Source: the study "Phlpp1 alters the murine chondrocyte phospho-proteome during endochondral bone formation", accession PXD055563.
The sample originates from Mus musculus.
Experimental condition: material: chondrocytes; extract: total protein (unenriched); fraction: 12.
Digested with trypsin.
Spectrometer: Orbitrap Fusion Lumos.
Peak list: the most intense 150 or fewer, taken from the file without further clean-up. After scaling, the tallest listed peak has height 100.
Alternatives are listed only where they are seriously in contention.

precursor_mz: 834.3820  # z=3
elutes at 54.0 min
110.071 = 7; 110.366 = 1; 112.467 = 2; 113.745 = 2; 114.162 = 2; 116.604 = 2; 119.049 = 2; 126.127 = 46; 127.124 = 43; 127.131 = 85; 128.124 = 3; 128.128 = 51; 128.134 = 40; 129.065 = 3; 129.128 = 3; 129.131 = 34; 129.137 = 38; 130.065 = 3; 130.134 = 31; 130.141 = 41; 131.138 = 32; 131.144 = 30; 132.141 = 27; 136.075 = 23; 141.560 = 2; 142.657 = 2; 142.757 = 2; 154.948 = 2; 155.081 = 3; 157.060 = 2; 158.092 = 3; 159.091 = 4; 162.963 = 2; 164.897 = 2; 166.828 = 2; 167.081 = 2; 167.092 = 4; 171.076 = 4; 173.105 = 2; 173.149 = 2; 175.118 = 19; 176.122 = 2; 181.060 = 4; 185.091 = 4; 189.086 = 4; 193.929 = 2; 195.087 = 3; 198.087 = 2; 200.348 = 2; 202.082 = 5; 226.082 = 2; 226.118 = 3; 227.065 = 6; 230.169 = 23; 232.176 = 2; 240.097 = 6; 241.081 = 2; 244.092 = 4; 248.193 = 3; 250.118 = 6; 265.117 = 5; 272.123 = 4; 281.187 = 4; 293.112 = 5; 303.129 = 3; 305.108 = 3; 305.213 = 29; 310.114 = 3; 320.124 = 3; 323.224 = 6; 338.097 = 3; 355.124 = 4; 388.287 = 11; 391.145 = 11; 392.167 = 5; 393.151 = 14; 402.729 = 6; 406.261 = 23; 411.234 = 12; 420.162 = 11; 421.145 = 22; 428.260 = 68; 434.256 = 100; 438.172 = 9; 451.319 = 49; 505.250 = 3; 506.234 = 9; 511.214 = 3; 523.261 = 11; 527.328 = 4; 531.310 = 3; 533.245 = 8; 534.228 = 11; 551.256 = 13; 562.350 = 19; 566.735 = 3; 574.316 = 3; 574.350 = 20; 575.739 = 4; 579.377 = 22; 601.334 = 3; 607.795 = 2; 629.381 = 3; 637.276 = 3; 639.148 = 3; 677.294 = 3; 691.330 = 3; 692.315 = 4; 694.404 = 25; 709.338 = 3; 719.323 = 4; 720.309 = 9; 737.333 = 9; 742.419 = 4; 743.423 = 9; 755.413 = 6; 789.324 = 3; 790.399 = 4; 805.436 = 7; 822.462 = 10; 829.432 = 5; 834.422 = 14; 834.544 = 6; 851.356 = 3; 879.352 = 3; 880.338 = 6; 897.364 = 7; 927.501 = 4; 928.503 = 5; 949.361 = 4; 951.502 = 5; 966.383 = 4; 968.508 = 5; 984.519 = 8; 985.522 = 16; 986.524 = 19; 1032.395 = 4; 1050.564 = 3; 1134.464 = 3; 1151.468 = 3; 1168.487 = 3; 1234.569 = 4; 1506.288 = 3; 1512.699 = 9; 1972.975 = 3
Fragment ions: 110.07 -> imm. H | 126.13 -> reporter | 127.12 -> reporter | 127.13 -> reporter | 128.12 -> reporter | 128.13 -> reporter | 128.13 -> reporter | 129.13 -> reporter | 129.13 -> reporter | 129.14 -> reporter | 130.13 -> reporter | 130.14 -> reporter | 131.14 -> reporter | 131.14 -> reporter | 132.14 -> reporter | 136.08 -> imm. Y | 159.09 -> imm. W | 226.08 -> b2-H2O | 227.07 -> b2-NH3 | 244.09 -> b2 | 303.13 -> internal TSN | 305.21 -> whole tag | 310.11 -> internal DGH | 402.73 -> y4-H2O++ | 420.16 -> b4-H2O | 421.15 -> b4-NH3 | 438.17 -> b4 | 451.32 -> y1 | 523.26 -> a5 | 533.25 -> b5-H2O | 534.23 -> b5-NH3 | 551.26 -> b5 | 562.35 -> y2-NH3 | 579.38 -> y2 | 694.40 -> y3 | 709.34 -> a6 | 719.32 -> b6-H2O | 720.31 -> b6-NH3 | 737.33 -> b6 | 805.44 -> y4-NH3 | 822.46 -> y4 | 879.35 -> b7-H2O | 880.34 -> b7-NH3 | 897.36 -> b7 | 951.50 -> y5 | 966.38 -> b8-H2O | 1168.49 -> b10-H2O
Sequence: QDGHLWC[Carbamidomethyl]STTSNYEQDQK[TMTpro] (0.99)
Formula: C99[13C]7H158N28[15N]2O38S
Explained intensity: 57%
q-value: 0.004
Species: Mus musculus
Observed mass: 2500.124 Da
Residues whose order the peaks leave open: Q1-D2, G3-H4, S8-Y13